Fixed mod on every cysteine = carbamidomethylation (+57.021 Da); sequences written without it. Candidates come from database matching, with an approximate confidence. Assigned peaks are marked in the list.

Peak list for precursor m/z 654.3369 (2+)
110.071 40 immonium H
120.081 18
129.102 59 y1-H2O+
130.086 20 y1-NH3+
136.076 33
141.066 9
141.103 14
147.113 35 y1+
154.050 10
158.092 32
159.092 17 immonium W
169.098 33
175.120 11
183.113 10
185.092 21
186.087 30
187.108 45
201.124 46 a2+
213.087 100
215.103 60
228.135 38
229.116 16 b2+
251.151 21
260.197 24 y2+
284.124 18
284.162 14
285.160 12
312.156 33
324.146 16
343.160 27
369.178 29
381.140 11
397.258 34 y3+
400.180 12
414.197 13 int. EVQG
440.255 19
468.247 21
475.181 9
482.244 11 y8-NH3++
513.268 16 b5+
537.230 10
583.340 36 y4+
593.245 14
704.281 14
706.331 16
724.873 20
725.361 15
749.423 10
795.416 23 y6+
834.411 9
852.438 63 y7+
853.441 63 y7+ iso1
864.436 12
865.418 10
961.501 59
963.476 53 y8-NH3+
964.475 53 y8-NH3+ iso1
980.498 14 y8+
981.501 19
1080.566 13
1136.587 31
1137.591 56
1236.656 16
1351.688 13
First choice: VEVQGPDWHLK, highly likely, 90%
Modifications: none | Precursor mass error: -5.9 ppm | Explained intensity: 38% | Bonds covered: 8 of 10 | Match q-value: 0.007 | From protein: Neuroblast differentiation-associated protein AHNAK (AHNAK, Q09666) | Species: Homo sapiens | Observed mass: 1306.659 Da | Cleavage: one end was not made by the enzyme

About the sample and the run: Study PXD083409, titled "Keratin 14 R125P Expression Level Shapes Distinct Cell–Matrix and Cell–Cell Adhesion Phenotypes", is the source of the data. Organism(s): Homo sapiens. The study asks how the expression level of the dominant keratin 14 R125P mutation, which causes epidermolysis bullosa simplex, reshapes the adhesome and matrisome. Integrin adhesion complexes were isolated from isogenic human keratinocyte lines expressing defined ratios of wild-type and mutant K14 and quantified by label-free spectral-count proteomics. Recorded for this sample: material: integrin adhesion complexes from keratinocytes; time: 72 h culture; extract: DTBP-crosslinked integrin adhesion complex isolation, in-gel trypsin digestion. Enzyme used for proteolysis: trypsin. Note that the instrument was Q Exactive HF.